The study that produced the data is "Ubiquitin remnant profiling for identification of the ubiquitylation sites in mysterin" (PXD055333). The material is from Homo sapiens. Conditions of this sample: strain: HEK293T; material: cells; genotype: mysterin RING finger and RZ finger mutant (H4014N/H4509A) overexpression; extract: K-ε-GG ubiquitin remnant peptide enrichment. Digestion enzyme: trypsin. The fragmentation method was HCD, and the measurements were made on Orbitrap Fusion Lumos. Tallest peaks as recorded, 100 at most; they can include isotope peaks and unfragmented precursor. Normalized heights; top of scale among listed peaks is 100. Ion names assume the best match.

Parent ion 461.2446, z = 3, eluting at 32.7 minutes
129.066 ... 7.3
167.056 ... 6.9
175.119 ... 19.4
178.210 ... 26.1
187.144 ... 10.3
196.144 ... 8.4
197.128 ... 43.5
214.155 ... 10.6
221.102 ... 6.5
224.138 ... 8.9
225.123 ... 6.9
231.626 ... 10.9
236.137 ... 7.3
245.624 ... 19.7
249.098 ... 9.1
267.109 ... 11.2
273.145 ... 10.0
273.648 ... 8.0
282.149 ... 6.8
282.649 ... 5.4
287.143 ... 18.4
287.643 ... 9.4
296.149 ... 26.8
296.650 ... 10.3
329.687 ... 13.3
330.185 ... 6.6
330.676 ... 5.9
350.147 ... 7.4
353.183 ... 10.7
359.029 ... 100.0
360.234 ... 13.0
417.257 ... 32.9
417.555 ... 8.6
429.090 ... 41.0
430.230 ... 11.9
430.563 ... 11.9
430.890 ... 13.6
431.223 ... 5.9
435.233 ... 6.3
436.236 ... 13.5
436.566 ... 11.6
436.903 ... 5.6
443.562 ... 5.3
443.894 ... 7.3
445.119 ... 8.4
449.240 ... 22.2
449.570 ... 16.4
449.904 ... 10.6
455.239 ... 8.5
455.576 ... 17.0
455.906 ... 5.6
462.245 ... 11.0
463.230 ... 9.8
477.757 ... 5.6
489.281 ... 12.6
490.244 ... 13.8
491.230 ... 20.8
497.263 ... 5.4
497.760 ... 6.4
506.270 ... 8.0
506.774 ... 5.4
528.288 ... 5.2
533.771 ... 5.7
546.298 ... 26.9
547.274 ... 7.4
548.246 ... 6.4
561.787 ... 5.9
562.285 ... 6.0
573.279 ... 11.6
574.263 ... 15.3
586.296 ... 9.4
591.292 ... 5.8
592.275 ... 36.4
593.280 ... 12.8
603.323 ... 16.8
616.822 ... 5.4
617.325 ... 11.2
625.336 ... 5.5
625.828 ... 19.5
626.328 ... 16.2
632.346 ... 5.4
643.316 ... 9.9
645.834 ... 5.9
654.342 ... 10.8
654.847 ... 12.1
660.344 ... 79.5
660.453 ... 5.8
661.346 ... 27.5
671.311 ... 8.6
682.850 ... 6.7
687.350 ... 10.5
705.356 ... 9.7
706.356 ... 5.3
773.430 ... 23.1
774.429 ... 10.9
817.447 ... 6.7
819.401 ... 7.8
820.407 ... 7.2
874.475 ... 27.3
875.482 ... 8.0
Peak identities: 175.119 (y1), 214.155 (a2), 224.138 (b2-H2O), 225.123 (b2-NH3), 245.624 (b4-H2O^2+), 296.149 (b5-H2O^2+), 296.650 (b5-H2O^2+ 13C), 330.676 (y4^2+), 353.183 (b3-H2O), 417.257 (y2), 455.239 (p-H2O^3+), 455.576 (p-NH3^3+), 455.906 (p-NH3^3+ 13C), 490.244 (b4-H2O), 491.230 (b4-NH3), 497.263 (y7-H2O^2+), 497.760 (y7-NH3^2+), 506.270 (y7^2+), 506.774 (y7^2+ 13C), 528.288 (y3-H2O), 546.298 (y3), 561.787 (y8-H2O^2+), 562.285 (y8-NH3^2+), 591.292 (b5-H2O), 592.275 (b5-NH3), 593.280 (b5-NH3 13C), 643.316 (y4-NH3), 660.344 (y4), 661.346 (y4 13C), 705.356 (b6-NH3), 706.356 (b6-NH3 13C), 773.430 (y5), 774.429 (y5 13C), 819.401 (b7-NH3), 820.407 (b7-NH3 13C), 874.475 (y6), 875.482 (y6 13C)
Potential peptides: {"QIEHTLNEK(+114.04)R": "very high, 99%"}
Molecular formula: C57H96N20O20
Mass error: +0.7 ppm
Matched intensity: 41%
Backbone bonds with an ion: 7 of 9
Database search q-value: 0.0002